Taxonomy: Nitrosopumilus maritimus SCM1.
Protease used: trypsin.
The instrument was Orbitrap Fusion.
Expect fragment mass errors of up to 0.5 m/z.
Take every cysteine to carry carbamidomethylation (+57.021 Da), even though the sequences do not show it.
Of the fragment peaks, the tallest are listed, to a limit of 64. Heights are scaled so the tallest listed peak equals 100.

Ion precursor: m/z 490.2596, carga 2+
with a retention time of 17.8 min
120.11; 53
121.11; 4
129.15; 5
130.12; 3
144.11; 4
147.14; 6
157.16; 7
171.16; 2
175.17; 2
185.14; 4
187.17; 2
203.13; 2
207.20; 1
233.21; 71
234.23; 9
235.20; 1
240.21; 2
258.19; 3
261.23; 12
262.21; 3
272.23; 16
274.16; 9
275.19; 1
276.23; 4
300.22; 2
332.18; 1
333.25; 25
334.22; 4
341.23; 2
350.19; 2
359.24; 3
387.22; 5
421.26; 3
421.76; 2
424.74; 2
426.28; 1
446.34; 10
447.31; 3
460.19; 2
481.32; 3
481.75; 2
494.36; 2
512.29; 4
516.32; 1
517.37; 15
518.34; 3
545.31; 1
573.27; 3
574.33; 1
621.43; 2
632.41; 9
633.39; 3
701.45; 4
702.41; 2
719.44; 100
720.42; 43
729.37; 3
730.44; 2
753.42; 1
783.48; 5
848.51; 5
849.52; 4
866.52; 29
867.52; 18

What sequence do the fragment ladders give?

Precursor m/z 490.2596 at 2+ works out to 978.505 Da neutral mass.

The y-ion series, read from the C-terminus, with a start of 19.018 (water plus a proton):
y1 147.14: +128.12 = K/Q
y2 276.23: +129.09 = E
y3 333.25: +57.02 = G
y4 446.34: +113.09 = L/I
y5 517.37: +71.03 = A
y6 632.41: +115.04 = D
y7 719.44: +87.03 = S
y8 866.52: +147.08 = F
Last y -> MH+ (whole peptide): 112.99 = L/I

The peptide comes out as LFSDAIGEK, calculated mass 978.502 Da. The ladders do not distinguish L from I or K from Q.

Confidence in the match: 99%
Fragment ions: 147.14 is y1 | 276.23 is y2 | 333.25 is y3 | 446.34 is y4 | 517.37 is y5 | 632.41 is y6 | 719.44 is y7 | 866.52 is y8 | 261.23 is b2 | 129.15 is y1-H2O | 258.19 is y2-H2O | 701.45 is y7-H2O | 848.51 is y8-H2O | 233.21 is a2 | 481.32 is parent-H2O²⁺ | 120.11 is imm F | 447.31 is y4+i | 518.34 is y5+i | 633.39 is y6+i | 720.42 is y7+i | 867.52 is y8+i